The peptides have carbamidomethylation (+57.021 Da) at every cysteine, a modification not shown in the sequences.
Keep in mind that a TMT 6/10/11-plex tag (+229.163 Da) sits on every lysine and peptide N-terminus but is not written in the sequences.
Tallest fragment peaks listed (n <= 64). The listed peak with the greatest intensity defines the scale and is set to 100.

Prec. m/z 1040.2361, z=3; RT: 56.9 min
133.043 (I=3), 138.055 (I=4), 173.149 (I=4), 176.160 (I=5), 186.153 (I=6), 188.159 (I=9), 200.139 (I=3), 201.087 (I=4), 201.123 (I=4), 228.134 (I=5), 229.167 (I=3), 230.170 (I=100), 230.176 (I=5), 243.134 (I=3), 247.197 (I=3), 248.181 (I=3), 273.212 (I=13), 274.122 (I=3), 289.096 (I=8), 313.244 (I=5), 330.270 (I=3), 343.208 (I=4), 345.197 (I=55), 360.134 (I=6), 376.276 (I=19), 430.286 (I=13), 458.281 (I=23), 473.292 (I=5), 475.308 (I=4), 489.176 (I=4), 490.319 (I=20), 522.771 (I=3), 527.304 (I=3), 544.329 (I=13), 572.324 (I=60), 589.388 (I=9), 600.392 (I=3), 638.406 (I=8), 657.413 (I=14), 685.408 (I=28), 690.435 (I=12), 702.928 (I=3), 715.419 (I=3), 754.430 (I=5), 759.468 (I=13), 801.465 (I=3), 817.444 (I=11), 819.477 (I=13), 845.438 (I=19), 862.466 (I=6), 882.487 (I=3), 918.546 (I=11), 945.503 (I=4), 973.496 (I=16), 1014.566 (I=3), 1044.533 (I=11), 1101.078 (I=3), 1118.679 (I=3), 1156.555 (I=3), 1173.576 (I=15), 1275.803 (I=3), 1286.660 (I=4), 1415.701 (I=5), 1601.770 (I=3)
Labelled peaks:
376.276,y1+
490.319,y2+
589.388,y3+
690.435,y4+
819.477,y5+
918.546,y6+
1275.803,y7+
638.406,y7++
702.928,y8++
759.468,y9++
345.197,b1+
458.281,b2+
572.324,b3+
685.408,b4+
845.438,b5+
973.496,b6+
1044.533,b7+
1173.576,b8+
1286.660,b9+
1415.701,b10+
1601.770,b12+
1101.078,b15++
473.292,y2-NH3+
801.465,y5-H2O+
1156.555,b8-NH3+
430.286,a2+
544.329,a3+
657.413,a4+
817.444,a5+
945.503,a6+
200.139,int. LN-CO
201.087,int. AE
201.123,int. TV
228.134,int. LN
243.134,int. EL
274.122,int. LC
289.096,int. CQ
360.134,int. CQA
489.176,int. CQAE
600.392,int. LEK
715.419,int. DLEK
133.043,C(cam) immonium
230.170,whole tag
Leading candidate: DLNLCQAELEADLEKVETVNK
Certainty: almost certain
Also possible: nothing close
PTMs: only the fixed ones
Calculated mass: 3117.6836 Da
Intensity explained: 85%
Bonds covered: 19 of 20
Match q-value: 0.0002
Protein match: Sorbin and SH3 domain containing 1 (Sorbs1, A0ABK0LDC1)
Protein's organism: Rattus norvegicus
Observed mass: 3117.686 Da
Stretches of unproven order: A11-D12

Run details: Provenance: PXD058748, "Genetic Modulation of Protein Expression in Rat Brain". The sample analysed here came from Rattus norvegicus. Experimental condition: material: whole brain. enzyme=trypsin. The fragmentation method was HCD, and the measurements were made on Orbitrap Fusion.